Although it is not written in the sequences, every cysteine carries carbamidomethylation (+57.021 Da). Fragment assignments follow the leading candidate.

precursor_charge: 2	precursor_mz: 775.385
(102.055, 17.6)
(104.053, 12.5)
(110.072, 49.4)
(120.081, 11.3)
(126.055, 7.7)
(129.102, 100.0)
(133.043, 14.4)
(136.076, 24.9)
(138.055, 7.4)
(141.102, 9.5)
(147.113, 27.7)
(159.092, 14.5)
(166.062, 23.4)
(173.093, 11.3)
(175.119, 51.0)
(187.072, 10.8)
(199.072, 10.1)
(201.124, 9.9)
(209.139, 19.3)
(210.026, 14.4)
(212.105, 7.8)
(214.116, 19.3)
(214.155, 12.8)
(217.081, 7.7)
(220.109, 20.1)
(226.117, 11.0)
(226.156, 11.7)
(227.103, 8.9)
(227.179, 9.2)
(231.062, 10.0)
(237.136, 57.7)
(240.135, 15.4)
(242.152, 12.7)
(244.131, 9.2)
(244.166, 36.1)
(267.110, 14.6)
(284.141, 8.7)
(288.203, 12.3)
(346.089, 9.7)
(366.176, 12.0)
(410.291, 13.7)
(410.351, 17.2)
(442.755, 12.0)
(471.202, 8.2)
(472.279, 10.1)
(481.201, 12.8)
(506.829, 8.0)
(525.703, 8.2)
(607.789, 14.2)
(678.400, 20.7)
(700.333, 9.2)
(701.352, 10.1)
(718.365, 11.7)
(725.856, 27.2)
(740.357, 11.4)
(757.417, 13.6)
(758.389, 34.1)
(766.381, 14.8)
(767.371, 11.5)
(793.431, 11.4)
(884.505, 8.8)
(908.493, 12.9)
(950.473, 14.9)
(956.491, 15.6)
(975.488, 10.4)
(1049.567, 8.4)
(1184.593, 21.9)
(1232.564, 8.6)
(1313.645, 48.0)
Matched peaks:
102.055,E immonium
110.072,H immonium
120.081,F immonium
136.076,Y immonium
175.119,y1
209.139,a2
237.136,b2
366.176,b3
481.201,b4
678.400,y5
725.856,y11(2+)
766.381,precursor-H2O(2+)
793.431,y6
956.491,y7
1184.593,y9
1313.645,y10
ID: VHEDIYDEFVKR (prob. 99%)
Modified residues: none
Chemical formula: C70H104N18O22
Share of listed intensity explained: 35%
Bonds covered: 8 of 11
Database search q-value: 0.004
Specificity: one end was not made by the enzyme

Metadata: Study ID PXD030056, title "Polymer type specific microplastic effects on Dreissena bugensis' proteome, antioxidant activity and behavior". The sample derives from Dreissena rostriformis bugensis. The sample: material: digestive gland. The peptides come from proteins digested with trypsin. For these measurements the instrument was Q Exactive HF-X.